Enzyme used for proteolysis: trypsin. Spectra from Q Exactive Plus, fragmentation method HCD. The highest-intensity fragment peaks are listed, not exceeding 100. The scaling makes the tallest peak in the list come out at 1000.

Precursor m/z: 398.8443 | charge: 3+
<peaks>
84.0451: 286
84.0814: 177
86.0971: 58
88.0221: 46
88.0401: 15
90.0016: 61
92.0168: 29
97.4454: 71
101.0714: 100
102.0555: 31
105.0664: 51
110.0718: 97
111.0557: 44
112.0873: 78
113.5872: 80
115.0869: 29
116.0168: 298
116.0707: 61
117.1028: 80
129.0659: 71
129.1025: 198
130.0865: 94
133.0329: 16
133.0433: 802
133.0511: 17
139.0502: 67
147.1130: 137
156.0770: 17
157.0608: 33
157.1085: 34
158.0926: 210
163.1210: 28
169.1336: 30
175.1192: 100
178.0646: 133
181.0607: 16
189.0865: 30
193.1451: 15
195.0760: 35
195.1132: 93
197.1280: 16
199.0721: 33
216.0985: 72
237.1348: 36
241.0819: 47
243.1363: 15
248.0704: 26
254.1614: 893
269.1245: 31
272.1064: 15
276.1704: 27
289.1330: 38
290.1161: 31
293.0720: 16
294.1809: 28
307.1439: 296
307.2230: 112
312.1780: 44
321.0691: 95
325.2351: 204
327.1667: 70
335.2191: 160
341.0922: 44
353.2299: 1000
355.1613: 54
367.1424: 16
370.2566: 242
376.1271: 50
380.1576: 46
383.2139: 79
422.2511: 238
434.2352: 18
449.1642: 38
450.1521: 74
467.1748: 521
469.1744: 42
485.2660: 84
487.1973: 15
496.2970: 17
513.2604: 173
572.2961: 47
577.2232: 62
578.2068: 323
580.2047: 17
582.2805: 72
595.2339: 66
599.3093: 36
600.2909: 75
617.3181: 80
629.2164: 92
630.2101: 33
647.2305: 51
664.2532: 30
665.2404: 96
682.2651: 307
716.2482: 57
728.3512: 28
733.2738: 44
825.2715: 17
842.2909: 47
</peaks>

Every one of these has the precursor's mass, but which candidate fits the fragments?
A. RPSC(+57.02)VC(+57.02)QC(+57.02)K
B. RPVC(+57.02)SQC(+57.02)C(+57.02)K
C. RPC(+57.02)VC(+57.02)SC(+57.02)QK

The peptide is RPVC(+57.02)SQC(+57.02)C(+57.02)K (B). b and y ions matched in the spectrum: 5 for A, 11 for B and 4 for C.

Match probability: 99%
Peak labels: 84.0451 [imm(Q-17)], 84.0814 [imm(K-17)], 101.0714 [imm(Q)], 112.0873 [imm(R-17)], 129.1025 [y1-18], 130.0865 [y1-17], 133.0433 [imm(C(cam))], 147.1130 [y1], 169.1336 [int PV-28], 197.1280 [int PV], 216.0985 [int SQ], 237.1348 [b2-17], 248.0704 [int C(+57.02)S], 254.1614 [b2], 289.1330 [y2-18], 290.1161 [y2-17], 293.0720 [int C(+57.02)C(+57.02)-28], 307.1439 [y2], 321.0691 [int C(+57.02)C(+57.02)], 325.2351 [a3], 335.2191 [b3-18], 353.2299 [b3], 376.1271 [int C(+57.02)SQ], 449.1642 [y3-18], 450.1521 [y3-17], 467.1748 [y3], 485.2660 [a4], 513.2604 [b4], 572.2961 [a5], 577.2232 [y4-18], 578.2068 [y4-17], 582.2805 [b5-18], 595.2339 [y4], 600.2909 [b5], 664.2532 [y5-18], 665.2404 [y5-17], 682.2651 [y5], 728.3512 [b6], 825.2715 [y6-17], 842.2909 [y6]